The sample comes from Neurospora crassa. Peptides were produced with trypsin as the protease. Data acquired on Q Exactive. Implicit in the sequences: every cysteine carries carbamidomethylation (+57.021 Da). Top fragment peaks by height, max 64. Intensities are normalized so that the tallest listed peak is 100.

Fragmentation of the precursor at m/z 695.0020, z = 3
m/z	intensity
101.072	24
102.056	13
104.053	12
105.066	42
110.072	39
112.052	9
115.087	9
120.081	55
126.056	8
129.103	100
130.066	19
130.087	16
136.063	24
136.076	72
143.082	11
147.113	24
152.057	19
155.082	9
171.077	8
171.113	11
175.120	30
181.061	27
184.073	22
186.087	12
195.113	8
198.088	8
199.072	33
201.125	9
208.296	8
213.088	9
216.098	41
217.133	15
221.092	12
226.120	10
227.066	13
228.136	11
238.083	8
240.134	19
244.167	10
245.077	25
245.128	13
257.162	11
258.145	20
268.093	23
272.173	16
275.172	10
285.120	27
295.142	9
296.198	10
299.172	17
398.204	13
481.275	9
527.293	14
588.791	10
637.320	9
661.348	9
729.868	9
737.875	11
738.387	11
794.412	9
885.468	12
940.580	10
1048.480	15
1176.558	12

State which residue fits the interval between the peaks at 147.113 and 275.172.
The spacing of 128.059 matches glutamine (Q), whose residue mass is 128.059.

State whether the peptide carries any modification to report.
Yes, it bears phosphorylation on S3.

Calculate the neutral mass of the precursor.
2081.984 Da, where the mass equals 3 times (m/z − 1.00728).

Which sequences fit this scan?
SQS(ph)LINAIKEEEEEKQK
Estimated probability: 0.99

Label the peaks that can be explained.
129.103 y1-H2O; 216.098 b2; 199.072 b2-NH3; 285.120 b3-H3PO4; 101.072 immonium Q; 147.113 y1; 258.145 y2-NH3; 299.172 internal INA; 130.087 y1-NH3; 1048.480 y8; 102.056 immonium E; 398.204 b4-H3PO4; 885.468 y15-H3PO4 2+; 737.875 y12 2+; 257.162 y2-H2O; 588.791 y9 2+; 275.172 y2; 794.412 y13 2+; 661.348 y5; 198.088 b2-H2O

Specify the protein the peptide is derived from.
Cytosolic regulator Pianissimo (NCU07854, Q7SBV4), residues 1221 to 1237.

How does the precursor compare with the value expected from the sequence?
The m/z calculates to 695.0033, so the error is -1.9 ppm.

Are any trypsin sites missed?
Missed cleavage count: 2; located after K9 and K15.

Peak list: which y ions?
y1, y2, y5, y8, y9, y12 and y13.